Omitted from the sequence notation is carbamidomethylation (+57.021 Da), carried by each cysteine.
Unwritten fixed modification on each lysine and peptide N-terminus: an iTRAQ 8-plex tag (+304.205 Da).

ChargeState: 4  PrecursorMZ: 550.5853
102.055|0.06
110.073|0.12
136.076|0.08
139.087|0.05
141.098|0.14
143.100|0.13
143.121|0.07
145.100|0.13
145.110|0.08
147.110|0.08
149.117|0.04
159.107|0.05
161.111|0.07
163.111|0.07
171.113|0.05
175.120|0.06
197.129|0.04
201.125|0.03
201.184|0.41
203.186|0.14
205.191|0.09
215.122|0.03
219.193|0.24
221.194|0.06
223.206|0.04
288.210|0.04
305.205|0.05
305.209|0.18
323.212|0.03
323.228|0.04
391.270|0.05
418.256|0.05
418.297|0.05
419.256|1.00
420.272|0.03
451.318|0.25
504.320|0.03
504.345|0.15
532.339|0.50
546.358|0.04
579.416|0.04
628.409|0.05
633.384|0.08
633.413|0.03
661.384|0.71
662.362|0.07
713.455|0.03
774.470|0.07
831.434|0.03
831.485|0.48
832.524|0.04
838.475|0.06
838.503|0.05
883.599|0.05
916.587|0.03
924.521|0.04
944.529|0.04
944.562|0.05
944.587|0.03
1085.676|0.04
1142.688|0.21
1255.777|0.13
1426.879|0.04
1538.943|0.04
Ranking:
- NIEIGIIGSDKK (confidence 99%)
Modifications: only the fixed ones
Formula: C77[13C]21H171N24[15N]3O28
Mass error: -12.8 ppm
Matched intensity: 53%
Order taken from the database: S9-K11
Ion assignments: 102.055 imm. E, 171.113 int. IG, 419.256 b1, 451.318 y1, 504.345 a2, 532.339 b2, 633.384 a3, 661.384 b3, 713.455 y8²⁺, 774.470 b4, 831.485 b5, 944.562 b6, 1085.676 y4, 1142.688 y5, 1255.777 y6, 1538.943 y9

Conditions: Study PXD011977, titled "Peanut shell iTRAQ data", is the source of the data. The sample originates from Arachis hypogaea. Conditions of this sample: run type: fraction series; material: shell; extract: high-pH reversed-phase peptide fraction; itraq channels: mixed treatment conditions. The proteins had been digested by trypsin. The data come from TripleTOF 5600.